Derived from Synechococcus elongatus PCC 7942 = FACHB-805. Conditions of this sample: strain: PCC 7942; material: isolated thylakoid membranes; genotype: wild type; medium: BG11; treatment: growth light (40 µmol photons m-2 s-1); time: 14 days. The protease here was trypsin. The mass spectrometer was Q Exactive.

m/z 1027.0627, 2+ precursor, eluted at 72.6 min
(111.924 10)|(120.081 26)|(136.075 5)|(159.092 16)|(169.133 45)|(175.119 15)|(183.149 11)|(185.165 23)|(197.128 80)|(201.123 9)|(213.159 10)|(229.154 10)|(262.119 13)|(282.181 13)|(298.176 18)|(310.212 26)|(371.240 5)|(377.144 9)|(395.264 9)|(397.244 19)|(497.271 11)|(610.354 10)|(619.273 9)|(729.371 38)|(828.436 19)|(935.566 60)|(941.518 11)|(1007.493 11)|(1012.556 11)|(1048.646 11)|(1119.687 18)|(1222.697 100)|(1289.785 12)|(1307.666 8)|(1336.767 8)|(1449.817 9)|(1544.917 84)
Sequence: LVEDFNLPIAIVPC(cam)PTVR
Posterior probability: 90%
Mods: carbamidomethylation on C14; Molecular formula: C94H153N23O26S; Calculated monoisotopic mass: 2052.1078 Da; Precursor mass error: +1.5 ppm; Explained intensity: 42%; Cleavages seen: 8 of 17; Organism: Synechococcus elongatus
Annotation: [(175.119, "y1"), (729.371, "y6"), (828.436, "y7"), (941.518, "y8"), (1012.556, "y9"), (1222.697, "y11"), (1449.817, "y13"), (213.159, "b2"), (185.165, "a2"), (282.181, "int PIA"), (298.176, "int PTV"), (310.212, "int IVP"), (377.144, "int DFN"), (395.264, "int LPIA"), (120.081, "imm(F)")]